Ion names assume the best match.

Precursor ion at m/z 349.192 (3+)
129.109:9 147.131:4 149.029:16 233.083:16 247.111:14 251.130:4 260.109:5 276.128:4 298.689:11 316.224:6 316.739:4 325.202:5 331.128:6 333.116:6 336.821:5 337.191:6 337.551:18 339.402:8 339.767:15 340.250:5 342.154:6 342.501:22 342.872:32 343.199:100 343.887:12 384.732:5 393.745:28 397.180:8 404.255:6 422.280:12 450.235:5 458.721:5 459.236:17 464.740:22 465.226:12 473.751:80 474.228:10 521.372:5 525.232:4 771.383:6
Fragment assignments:
y3 +FKK: 422.280
y5 2+ +QV: 325.202
y6 2+ +H: 393.745
y7 2+ +C[+57.0215]: 473.751
b2 +VC[+57.0215]: 260.109
b3 +H: 397.180
b4 +Q: 525.232
b6 +VF: 771.383
b7 2+ +K: 450.235
y7-NH3 2+: 465.226
p-H2O 3+: 343.199
Assignment: VC[+57.0215]HQVFKK - almost certain
PTMs: carbamidomethylation on C2
Molecular formula: C47H76N14O11S
Calculated mass: 1044.5539 Da
Bonds covered: 7 of 7
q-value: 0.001
Measured neutral mass: 1044.554 Da

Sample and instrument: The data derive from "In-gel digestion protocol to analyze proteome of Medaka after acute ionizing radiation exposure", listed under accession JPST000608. enzyme=trypsin.